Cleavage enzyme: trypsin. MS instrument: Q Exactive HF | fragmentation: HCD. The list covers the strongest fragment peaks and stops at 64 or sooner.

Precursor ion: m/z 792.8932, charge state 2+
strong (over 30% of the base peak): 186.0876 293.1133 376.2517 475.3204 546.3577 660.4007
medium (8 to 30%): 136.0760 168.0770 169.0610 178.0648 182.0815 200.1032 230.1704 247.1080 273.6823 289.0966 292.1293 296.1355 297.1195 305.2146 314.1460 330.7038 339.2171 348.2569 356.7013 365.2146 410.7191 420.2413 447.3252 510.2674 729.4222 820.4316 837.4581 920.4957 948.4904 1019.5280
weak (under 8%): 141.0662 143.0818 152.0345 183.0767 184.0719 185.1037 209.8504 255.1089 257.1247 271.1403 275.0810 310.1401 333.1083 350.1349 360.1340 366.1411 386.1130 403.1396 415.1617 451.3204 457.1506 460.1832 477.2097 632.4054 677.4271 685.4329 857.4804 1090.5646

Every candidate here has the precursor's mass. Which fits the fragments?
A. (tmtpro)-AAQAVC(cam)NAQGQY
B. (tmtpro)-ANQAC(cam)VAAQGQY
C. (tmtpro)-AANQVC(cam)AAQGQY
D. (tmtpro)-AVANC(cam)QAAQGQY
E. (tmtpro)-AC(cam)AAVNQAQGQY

The answer is D.

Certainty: near certain
Marked peaks:
y(1)+ 182.08
y(2)+ 310.14
b(1)+ 376.25
b(2)+ 475.32
b(3)+ 546.36
b(4)+ 660.40
b(5)+ 820.43
b(6)+ 948.49
b(7)+ 1019.53
b(8)+ 1090.56
y(2)-H2O+ 292.13
y(2)-NH3+ 293.11
y(3)-NH3+ 350.13
y(4)-H2O+ 477.21
a(1)+ 348.26
a(2)+ 447.33
a(4)+ 632.41
a(6)+ 920.50
int AA 143.08
int AN 186.09
int QA 200.10
int AQG 257.12
int QAA 271.14
int NC(cam) 275.08
int C(cam)Q 289.10
int QGQ 314.15
int C(cam)QA 360.13
int NC(cam)Q 403.14
immonium Y 136.08
cleaved tag 305.21